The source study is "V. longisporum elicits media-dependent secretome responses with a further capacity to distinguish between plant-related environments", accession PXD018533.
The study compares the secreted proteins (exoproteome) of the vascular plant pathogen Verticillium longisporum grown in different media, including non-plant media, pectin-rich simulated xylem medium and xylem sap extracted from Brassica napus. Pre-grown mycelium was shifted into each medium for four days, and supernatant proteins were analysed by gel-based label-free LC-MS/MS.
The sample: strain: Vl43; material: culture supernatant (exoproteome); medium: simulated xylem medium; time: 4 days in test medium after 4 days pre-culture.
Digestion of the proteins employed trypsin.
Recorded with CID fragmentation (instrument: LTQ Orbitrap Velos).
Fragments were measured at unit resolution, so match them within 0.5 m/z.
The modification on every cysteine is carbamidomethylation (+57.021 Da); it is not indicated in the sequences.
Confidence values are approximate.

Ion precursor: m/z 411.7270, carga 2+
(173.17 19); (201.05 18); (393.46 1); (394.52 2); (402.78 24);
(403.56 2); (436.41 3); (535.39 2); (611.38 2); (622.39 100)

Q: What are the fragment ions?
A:
| m/z | ion |
|---|---|
| 436.41 | y3 +NFR |
| 535.39 | y4 +V |
| 622.39 | y5 +S |
| 201.05 | b2 +TV |
| 173.17 | a2 |
| 402.78 | precursor-H2O++ |

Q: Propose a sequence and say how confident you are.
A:
  TVSVNFR | almost certain

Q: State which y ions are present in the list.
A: y3, y4 and y5.

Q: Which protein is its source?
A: Uncharacterized protein (BN1723_015400, A0A0G4MXP8), residues 679 to 685; it is shared, with other genes numbering 4.

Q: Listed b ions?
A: b2.